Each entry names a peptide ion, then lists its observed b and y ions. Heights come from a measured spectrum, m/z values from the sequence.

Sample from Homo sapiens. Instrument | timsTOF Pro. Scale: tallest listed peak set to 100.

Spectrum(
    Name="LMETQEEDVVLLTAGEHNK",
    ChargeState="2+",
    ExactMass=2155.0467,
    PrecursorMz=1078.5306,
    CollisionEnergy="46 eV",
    data=[(603.281, 100, "b5"), (584.279, 97, "y5"), (1553.781, 92, "y14"), (976.393, 85, "b8"), (869.448, 77, "y8"), (1075.461, 68, "b9"), (1174.530, 57, "b10"), (861.366, 41, "b7"), (982.532, 34, "y9"), (1424.738, 18, "y13"), (1295.695, 9, "y12")]
)

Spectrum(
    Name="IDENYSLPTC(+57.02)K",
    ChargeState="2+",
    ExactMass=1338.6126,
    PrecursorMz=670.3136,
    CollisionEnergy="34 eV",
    data=[(618.328, 100, "y5"), (722.299, 96, "b6"), (705.360, 87, "y6"), (635.267, 80, "b5"), (358.161, 80, "b3"), (1111.509, 64, "y9"), (1226.536, 63, "y10"), (835.383, 58, "b7"), (868.423, 51, "y7"), (307.143, 50, "y2"), (505.244, 48, "y4"), (982.466, 42, "y8")]
)

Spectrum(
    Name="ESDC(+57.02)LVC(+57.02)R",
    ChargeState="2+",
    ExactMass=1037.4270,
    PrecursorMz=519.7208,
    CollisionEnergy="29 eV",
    data=[(434.218, 100, "y3"), (335.150, 59, "y2"), (547.302, 58, "y4"), (822.360, 51, "y6"), (707.333, 8, "y5")]
)